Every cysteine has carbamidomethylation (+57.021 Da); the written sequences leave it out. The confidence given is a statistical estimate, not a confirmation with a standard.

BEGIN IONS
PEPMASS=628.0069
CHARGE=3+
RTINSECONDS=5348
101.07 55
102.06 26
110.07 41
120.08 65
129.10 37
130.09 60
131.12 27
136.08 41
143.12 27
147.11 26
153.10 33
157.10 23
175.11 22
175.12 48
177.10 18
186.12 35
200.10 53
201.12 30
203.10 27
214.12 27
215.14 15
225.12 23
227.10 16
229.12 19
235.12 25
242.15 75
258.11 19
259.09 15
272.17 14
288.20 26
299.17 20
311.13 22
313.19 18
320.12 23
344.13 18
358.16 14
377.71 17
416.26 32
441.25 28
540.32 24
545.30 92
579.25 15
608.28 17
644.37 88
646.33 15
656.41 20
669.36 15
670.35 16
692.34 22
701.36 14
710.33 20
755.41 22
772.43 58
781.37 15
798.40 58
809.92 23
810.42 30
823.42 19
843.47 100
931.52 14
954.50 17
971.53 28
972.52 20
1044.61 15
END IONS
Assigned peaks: {"y1 +R": 175.12, "y2 +L": 288.20, "y3 +Q": 416.26, "y4 +E": 545.30, "y5 +V": 644.37, "y6 +Q": 772.43, "y7 +A": 843.47, "y8 +Q": 971.53, "b2 +LQ": 242.15, "b3 +A": 313.19, "b4 +Q": 441.25, "b5 +V": 540.32, "b6 +E": 669.36, "b7 +E": 798.40, "y6-17": 755.41, "y6-18^2": 377.71, "y8-17": 954.50, "b2-17": 225.12, "b7-17": 781.37, "internal QA": 200.10, "internal VE-28": 201.12, "internal VE": 229.12, "internal EQ": 258.11, "internal AQV": 299.17, "internal VEE": 358.16, "Q immonium": 101.07, "E immonium": 102.06}
Hits:
- LQAQVEELQAQVEQLR (prob. 0.99)
Formula: C80H136N24O28
Monoisotopic mass: 1880.9956 Da
Precursor mass error: +1.7 ppm
Matched intensity: 53%
Bonds covered: 14 of 15
Protein match: Cerebellar degeneration-related protein 2-like (CDR2L, Q86X02)
Protein's organism: Homo sapiens

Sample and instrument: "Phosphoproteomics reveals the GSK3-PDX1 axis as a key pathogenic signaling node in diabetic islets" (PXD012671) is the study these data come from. Species listed for the study: Homo sapiens and Mus musculus. Sample conditions: material: pancreatic islets. The protease used was trypsin. Acquisition details: instrument Q Exactive, fragmentation HCD.